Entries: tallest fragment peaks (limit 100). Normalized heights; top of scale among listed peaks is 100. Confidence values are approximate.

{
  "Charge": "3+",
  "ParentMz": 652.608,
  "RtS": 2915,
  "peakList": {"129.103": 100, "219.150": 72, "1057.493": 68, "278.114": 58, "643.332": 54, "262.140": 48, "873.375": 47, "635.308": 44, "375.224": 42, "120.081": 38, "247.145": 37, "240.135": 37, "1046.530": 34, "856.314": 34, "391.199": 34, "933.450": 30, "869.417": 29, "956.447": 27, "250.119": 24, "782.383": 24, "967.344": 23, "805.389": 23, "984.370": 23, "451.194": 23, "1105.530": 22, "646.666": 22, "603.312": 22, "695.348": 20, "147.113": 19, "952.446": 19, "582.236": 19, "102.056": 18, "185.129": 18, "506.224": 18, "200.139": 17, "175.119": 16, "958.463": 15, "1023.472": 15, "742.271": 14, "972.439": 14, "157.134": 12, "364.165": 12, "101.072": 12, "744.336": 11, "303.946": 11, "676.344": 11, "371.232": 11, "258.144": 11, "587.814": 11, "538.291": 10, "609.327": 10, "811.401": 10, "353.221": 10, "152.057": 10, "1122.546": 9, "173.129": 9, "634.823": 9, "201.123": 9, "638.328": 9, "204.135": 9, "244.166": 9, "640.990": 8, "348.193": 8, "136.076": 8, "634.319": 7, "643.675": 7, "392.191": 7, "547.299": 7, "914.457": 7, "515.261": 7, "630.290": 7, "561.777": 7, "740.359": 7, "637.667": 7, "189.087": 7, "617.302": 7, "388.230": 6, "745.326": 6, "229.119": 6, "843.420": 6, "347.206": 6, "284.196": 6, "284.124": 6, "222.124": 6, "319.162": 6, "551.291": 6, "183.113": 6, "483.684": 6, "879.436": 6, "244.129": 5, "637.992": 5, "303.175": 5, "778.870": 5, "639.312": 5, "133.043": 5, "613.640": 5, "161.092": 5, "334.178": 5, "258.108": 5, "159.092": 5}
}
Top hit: KWAEDNEVQNC(+57.02)MSC(+57.02)GK
Conf.: 0.98
Other contenders: -
Mods: carbamidomethylation on C11 and carbamidomethylation on C14; Calculated mass: 1954.7972 Da; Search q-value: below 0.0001; Protein's organism: Mus musculus; Precursor neutral mass: 1954.802 Da
Fragment ions:
immonium Q	101.072
immonium E	102.056
y1-H2O	129.103
immonium C(cam)	133.043
y1	147.113
immonium W	159.092
y2	204.135
y3	364.165
y4	451.194
y8-H2O++	483.684
b4	515.261
y5	582.236
b5	630.290
y6	742.271
b6	744.336
y7	856.314
b7	873.375
y8-NH3	967.344
b8	972.439
y8	984.370
Apparently also in the isolation window: FVTSSSGSYGGVR [z=2] - y1 175.119, b2 247.145, b3 348.193, y4 388.230, y5 551.291, y6 638.328, y7 695.348, y8 782.383, y9 869.417, y10 956.447, y11 1057.493

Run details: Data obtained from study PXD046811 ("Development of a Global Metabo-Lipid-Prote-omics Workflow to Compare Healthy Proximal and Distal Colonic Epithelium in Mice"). In terms of species, the sample is from Mus musculus. Conditions of this sample: genotype: wild type; health: healthy. Digest: trypsin. For these measurements the instrument was Q Exactive HF-X and fragmentation was done by HCD.